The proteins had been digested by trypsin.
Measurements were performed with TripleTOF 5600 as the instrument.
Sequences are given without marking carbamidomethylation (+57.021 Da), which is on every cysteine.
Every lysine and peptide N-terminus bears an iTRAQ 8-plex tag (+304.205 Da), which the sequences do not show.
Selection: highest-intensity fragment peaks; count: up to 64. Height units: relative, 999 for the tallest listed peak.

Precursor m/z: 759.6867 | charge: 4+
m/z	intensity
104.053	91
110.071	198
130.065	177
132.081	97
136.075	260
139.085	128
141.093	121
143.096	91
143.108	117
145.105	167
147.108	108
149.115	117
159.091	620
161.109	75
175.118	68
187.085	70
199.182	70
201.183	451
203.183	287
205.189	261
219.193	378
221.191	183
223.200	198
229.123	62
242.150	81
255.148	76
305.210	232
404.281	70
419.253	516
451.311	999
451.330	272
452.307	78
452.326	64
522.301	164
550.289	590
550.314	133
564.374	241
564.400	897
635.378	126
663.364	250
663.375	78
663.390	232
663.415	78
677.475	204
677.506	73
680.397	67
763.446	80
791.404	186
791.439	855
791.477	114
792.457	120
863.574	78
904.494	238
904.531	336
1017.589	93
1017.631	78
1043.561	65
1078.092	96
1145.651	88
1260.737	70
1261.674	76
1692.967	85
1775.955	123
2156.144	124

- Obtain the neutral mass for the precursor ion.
  3034.718 Da, the result of (m/z minus 1.00728) times 4.

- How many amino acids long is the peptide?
  17 amino acid residues.

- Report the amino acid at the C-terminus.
  K, lysine.

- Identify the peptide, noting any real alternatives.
  NMLQLLQDKETYSWLLK
Conf.: 99%

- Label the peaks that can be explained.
  451.31: y1
564.40: y2
677.48: y3
863.57: y4
419.25: b1
550.29: b2
663.38: b3
791.44: b4
904.53: b5
1017.59: b6
1145.65: b7
1692.97: b9
1043.56: b12^2
663.36: y8-H2O^2
2156.14: b13-NH3
1078.09: b13-H2O^2
522.30: a2
635.38: a3
663.39: internal KET
104.05: M immonium
136.08: Y immonium
159.09: W immonium
305.21: whole tag

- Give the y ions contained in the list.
  y1, y2, y3 and y4.